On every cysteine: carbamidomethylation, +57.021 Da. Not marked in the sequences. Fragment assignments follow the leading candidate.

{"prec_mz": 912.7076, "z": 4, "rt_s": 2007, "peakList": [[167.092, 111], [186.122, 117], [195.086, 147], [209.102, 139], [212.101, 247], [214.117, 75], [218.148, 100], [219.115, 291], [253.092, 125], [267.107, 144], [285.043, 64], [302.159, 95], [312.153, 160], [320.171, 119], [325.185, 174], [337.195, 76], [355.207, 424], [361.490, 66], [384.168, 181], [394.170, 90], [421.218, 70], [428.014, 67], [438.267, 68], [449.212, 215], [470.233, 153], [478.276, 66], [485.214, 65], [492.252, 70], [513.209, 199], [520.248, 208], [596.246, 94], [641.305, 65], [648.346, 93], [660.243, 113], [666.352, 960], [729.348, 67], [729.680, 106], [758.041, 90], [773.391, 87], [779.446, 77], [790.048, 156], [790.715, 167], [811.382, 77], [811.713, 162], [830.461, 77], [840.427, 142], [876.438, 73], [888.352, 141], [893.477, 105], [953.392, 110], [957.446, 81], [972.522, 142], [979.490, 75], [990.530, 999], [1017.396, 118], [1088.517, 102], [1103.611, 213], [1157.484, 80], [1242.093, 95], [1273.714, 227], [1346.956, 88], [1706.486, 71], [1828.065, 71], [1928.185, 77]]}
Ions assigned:
y2 +AK	218.148
y3 +H	355.207
y4 +D	470.233
y6 +PV	666.352
y8 +NI	893.477
y9 +P	990.530
y10 +L	1103.611
y12 +GI	1273.714
b3 +M[Oxidation]VH	384.168
b4 +E	513.209
b5 +M[Oxidation]	660.243
b7 +ID	888.352
b8 +E	1017.396
b21(3+)	811.382
y3-H2O	337.195
y6-H2O	648.346
y9-H2O	972.522
b3-CH4SO	320.171
b4-CH4SO	449.212
b5-CH4SO	596.246
b8-CH4SO	953.392
b10-CH4SO	1157.484
a2	219.115
a4	485.214
internal GH-CO	167.092
internal GK	186.122
internal GH	195.086
internal HA	209.102
internal PN	212.101
internal VN	214.117
internal DH	253.092
internal HE	267.107
internal PVD	312.153
internal LPN	325.185
internal ILPN	438.267
internal PVDHA	520.248
b21(3+) 13C	811.713
Sequences that fit:
1. M[Oxidation]VHEM[Oxidation]IDEFGKDKYVVNLGHGILPNIPVDHAK | 90%
PTMs: oxidation on M1 and oxidation on M5
Chemical formula: C163H255N43O48S2
Intensity explained: 75%
Protein match: Uroporphyrinogen decarboxylase (hemE, A5FLE7)
Protein positions: 299-330
Species: Flavobacterium johnsoniae
Residues whose order the peaks leave open: M1-H3, I6-D7, F9-H20, N25-I26, P27-V28, A31-K32

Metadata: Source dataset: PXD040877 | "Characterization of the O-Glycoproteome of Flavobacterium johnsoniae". Derived from Flavobacterium johnsoniae UW101. The sample: strain: UW101; material: soluble fraction; extract: SDS-PAGE gel bands, trypsin digest. Protein digestion was performed with trypsin. These spectra were measured on Orbitrap Fusion Lumos.